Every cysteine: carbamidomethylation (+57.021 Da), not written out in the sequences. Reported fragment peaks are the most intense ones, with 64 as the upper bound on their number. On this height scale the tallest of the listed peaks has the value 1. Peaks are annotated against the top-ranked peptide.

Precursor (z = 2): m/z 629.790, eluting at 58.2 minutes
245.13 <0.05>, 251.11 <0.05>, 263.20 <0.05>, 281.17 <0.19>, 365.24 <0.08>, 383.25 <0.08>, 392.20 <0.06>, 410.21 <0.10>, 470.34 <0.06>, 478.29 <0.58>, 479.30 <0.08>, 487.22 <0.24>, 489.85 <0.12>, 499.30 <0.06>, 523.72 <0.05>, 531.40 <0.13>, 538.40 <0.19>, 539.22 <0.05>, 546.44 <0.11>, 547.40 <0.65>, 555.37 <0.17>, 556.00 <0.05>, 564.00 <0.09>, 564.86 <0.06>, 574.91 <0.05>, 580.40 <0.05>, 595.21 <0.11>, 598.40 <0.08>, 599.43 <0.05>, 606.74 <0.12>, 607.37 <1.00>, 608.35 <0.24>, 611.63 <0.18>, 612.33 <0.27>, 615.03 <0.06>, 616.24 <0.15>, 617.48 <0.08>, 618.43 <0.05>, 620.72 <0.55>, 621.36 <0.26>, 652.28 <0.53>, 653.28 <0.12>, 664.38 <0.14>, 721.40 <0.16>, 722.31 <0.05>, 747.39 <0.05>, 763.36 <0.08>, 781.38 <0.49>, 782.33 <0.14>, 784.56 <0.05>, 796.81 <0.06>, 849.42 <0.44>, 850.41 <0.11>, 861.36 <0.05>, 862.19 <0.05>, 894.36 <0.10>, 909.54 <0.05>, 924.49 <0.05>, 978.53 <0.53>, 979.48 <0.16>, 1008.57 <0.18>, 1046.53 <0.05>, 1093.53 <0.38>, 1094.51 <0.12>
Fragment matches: y(2)-H2O (263.20) | y(2) (281.17) | b(3) (365.24) | y(3)-H2O (392.20) | y(3) (410.21) | b(4) (478.29) | b(4) 13C (479.30) | b(9)^2 (489.85) | b(10)^2 (547.40) | y(5) (595.21) | b(5) (607.37) | b(5) 13C (608.35) | prec-H2O^2 (620.72) | y(6) (652.28) | y(6) 13C (653.28) | b(6) (664.38) | b(7) (721.40) | b(7) 13C (722.31) | y(7)-H2O (763.36) | y(7) (781.38) | y(7) 13C (782.33) | b(8) (849.42) | b(8) 13C (850.41) | y(8) (894.36) | b(9) (978.53) | b(9) 13C (979.48) | b(10) (1093.53) | b(10) 13C (1094.51)
Peptide call: HNLLEGGQEDF
Confidence: 0.99
Other possibilities: none close
Mods: none | Elemental formula: C54H79N15O20 | Theoretical neutral mass: 1257.5626 Da | Bonds covered: 8 of 10 | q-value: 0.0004 | Source protein: Keratin, type I cytoskeletal 9 (KRT9, P35527) | Taxon: Homo sapiens | Order not shown by the fragments: H1-L3

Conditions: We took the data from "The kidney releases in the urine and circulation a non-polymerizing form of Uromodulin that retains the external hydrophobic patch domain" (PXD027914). Taxonomy: Homo sapiens. Protease: chymotrypsin. Fragmentation was carried out by CID. Low-resolution MS/MS; allow 0.5 m/z on fragment masses.